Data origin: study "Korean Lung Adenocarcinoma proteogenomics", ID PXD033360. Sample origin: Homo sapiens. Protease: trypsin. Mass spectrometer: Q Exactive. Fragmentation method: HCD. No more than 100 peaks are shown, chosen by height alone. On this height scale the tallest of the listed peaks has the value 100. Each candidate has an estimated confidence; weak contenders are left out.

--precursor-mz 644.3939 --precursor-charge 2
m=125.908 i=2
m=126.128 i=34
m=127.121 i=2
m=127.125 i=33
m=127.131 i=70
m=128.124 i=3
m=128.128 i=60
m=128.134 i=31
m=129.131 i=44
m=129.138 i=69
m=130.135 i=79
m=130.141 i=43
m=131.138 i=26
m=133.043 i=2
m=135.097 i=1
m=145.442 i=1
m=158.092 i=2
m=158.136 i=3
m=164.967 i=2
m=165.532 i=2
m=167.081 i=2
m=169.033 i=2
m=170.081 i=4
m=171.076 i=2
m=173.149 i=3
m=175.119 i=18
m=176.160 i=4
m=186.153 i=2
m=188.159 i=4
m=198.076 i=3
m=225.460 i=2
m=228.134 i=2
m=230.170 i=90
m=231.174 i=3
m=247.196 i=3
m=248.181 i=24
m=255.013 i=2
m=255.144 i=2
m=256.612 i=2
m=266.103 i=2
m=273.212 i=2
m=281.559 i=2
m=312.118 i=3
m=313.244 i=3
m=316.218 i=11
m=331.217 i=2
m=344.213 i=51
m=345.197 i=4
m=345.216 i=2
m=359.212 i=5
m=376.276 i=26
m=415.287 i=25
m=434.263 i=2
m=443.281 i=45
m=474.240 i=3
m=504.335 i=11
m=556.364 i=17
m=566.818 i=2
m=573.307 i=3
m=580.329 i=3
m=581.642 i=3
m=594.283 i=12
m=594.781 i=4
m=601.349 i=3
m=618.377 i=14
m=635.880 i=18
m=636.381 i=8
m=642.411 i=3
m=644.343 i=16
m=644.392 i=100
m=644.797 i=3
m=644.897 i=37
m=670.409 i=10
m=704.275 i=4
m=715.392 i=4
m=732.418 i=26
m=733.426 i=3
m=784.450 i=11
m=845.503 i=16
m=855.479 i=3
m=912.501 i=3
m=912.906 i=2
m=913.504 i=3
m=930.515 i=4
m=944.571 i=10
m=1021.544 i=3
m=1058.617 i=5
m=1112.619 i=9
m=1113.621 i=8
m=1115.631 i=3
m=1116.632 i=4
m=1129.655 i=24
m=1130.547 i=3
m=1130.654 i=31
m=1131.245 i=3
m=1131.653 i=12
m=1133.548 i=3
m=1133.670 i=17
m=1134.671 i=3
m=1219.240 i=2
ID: (+229.16)-NVINNQK(+229.16)
Estimated confidence: 99%
Elemental formula: C50[13C]8H100N14[15N]2O16
Precursor mass error: +1.6 ppm
Source protein: Probable phospholipid-transporting ATPase IIA (ATP9A, O75110)
Residues: 56-62
Organism: Homo sapiens
Peak identities: reporter at 126.13 | reporter at 127.12 | reporter at 127.13 | reporter at 127.13 | reporter at 128.12 | reporter at 128.13 | reporter at 128.13 | reporter at 129.13 | reporter at 129.14 | reporter at 130.14 | reporter at 130.14 | reporter at 131.14 | internal-IN at 228.13 | tag ion at 230.17 | tag ion M+1 at 231.17 | a1 at 316.22 | b1 at 344.21 | b1 M+1 at 345.22 | y1 at 376.28 | a2 at 415.29 | b2 at 443.28 | y2 at 504.34 | b3 at 556.36 | y3-17 at 601.35 | y3 at 618.38 | parent-17^2+ at 635.88 | parent-17^2+ M+1 at 636.38 | a4 at 642.41 | parent^2+ at 644.39 | parent^2+ M+1 at 644.90 | b4 at 670.41 | y4-17 at 715.39 | y4 at 732.42 | y4 M+1 at 733.43 | b5 at 784.45 | y5 at 845.50 | b6 at 912.50 | b6 M+1 at 913.50 | y6 at 944.57